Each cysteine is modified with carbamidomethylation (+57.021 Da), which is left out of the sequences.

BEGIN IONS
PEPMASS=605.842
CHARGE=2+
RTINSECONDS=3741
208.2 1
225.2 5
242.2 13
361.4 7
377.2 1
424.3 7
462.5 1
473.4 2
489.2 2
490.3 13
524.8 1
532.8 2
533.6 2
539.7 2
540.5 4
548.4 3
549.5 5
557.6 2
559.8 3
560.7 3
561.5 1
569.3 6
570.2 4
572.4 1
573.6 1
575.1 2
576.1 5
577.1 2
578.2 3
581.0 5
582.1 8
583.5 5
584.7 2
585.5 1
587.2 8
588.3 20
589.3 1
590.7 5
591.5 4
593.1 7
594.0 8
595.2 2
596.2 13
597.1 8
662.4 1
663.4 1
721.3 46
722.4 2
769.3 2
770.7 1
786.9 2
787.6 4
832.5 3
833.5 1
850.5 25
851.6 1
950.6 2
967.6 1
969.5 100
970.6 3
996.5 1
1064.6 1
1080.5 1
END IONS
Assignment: LFAGCLKVFR
Est. probability: 65%
Fragment matches:
- a4, 361.4

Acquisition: organism=Saccharomyces cerevisiae. Recorded for this sample: material: daughter cells; treatment: alpha-factor synchronization; time: one cell cycle after G1 release; fraction: fraction 11. Proteins were digested with trypsin. Run on LTQ Orbitrap. Fragment masses are of low resolution, good to about 0.5 m/z.